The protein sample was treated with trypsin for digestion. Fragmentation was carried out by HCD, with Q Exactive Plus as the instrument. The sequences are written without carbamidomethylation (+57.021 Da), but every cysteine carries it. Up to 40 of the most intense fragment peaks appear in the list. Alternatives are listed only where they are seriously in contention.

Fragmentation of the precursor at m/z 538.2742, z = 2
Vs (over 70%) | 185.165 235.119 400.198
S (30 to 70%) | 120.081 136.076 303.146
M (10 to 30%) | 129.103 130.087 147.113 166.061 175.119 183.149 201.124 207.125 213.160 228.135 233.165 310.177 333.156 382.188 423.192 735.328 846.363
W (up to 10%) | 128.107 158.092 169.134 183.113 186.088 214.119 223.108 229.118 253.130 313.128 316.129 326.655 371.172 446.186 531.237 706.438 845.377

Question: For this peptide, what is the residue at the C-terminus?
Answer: The residue is phenylalanine (F).

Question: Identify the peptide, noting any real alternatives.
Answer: {"LVQGFMPHF": "99%"}

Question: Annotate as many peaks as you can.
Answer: 120.081 [imm F]; 158.092 [int(QG-CO)]; 185.165 [a2]; 186.088 [int(QG)]; 207.125 [int(PH-CO)]; 213.160 [b2]; 228.135 [int(VQ)]; 235.119 [int(PH)]; 303.146 [y2]; 333.156 [int(QGF)]; 382.188 [y3-H2O]; 400.198 [y3]; 531.237 [y4]; 735.328 [y6]; 846.363 [y7-NH3]

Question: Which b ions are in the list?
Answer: b2.